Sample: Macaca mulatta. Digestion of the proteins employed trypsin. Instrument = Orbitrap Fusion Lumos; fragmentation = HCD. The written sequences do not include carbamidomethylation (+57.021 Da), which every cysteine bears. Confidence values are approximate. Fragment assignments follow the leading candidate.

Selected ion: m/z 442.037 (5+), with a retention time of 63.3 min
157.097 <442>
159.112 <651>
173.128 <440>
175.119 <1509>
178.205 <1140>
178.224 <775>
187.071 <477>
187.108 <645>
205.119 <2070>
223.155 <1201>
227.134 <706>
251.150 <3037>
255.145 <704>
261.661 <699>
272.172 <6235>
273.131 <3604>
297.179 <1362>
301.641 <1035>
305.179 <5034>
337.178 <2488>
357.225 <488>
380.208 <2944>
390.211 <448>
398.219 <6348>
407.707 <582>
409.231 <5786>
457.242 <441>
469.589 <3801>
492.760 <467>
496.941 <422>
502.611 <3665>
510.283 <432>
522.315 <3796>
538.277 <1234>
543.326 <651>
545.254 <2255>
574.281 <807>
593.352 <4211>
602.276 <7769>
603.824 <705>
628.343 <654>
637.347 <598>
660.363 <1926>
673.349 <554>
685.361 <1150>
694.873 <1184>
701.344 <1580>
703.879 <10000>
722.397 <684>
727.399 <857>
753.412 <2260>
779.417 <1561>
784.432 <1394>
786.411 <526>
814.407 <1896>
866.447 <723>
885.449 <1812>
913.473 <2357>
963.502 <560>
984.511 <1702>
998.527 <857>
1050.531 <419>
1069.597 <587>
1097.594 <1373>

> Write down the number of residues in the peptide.
Its length is 20 residues.

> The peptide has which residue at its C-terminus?
Arginine, R.

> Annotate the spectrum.
  175.119 y(1)
  272.172 y(2)
  409.231 y(3)
  205.119 y(3)^2
  522.315 y(4)
  261.661 y(4)^2
  593.352 y(5)
  297.179 y(5)^2
  722.397 y(6)
  779.417 y(7)
  390.211 y(7)^2
  866.447 y(8)
  963.502 y(9)
  1050.531 y(10)
  603.824 y(11)^2
  660.363 y(12)^2
  703.879 y(13)^2
  469.589 y(13)^3
  753.412 y(14)^2
  502.611 y(14)^3
  251.150 b(2)
  398.219 b(3)
  545.254 b(4)
  273.131 b(4)^2
  602.276 b(5)
  301.641 b(5)^2
  701.344 b(6)
  255.145 y(2)-17
  694.873 y(13)-18^2
  380.208 b(3)-18
  538.277 b(5)-64
  637.347 b(6)-64
  223.155 a(2)
  574.281 a(5)
  673.349 a(6)
  157.097 internal-GV
  159.112 internal-VS-28
  187.071 internal-GE
  187.108 internal-VS
  357.225 internal-SLR

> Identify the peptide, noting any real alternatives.
HLFM[Oxidation]GVVSLRSPSGEALHPR
Est. probability: 99%
Other candidates: none

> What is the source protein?
Alpha-2-HS-glycoprotein (EGK_11811, G7MJ30), residues 319 to 338 (other genes whose proteins hold it: 1).

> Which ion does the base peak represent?
The identity of the m/z 703.879 peak is y(13)^2: the last 13 residues (SLRSPSGEALHPR), charge 2+.

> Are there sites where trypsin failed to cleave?
Uncut after R10; total 1.

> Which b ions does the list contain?
b2, b3, b4, b5 and b6.